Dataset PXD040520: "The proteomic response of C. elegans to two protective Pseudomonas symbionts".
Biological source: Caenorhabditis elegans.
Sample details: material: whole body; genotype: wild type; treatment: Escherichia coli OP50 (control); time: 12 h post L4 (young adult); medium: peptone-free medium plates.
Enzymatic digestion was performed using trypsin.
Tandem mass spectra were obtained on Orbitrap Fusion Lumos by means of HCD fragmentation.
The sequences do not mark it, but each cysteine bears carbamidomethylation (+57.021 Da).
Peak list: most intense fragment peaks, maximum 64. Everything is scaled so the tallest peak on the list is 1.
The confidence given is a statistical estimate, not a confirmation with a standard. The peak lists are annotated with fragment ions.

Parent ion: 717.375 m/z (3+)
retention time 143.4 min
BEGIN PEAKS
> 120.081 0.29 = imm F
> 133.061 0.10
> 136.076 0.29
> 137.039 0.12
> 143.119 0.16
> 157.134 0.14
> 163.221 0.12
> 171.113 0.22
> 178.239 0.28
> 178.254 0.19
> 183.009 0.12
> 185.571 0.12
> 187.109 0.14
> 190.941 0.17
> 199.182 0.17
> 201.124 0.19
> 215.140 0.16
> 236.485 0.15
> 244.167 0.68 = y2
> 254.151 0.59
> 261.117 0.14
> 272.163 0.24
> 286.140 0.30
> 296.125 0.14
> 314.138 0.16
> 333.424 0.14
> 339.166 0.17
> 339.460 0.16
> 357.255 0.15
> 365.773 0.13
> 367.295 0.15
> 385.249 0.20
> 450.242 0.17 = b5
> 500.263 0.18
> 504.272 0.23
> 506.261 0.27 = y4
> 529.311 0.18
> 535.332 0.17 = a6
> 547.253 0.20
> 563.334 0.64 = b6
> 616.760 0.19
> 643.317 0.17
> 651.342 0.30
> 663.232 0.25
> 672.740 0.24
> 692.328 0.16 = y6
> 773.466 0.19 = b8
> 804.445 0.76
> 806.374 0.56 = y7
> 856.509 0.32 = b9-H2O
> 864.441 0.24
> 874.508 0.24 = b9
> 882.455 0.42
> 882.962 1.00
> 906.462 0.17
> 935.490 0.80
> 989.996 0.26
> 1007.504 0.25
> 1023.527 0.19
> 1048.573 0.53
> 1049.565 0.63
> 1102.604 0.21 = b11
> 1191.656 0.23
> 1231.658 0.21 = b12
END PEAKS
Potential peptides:
  AAGIHIPLTLDELNADFDPK (confidence 99%)
Chemical formula: C97H152N24O31; Share of listed intensity explained: 24%; Bond coverage: 10 of 19; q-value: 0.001; Protein: Protein KRI1 homolog (CELE_F54C9.9, Q20760); Position in protein: 357-376; Observed mass: 2149.103 Da; Order not fixed by the main ion series: A1-H5, P7-L8, L10-D11, A15-D16, F17-D18, P19-K20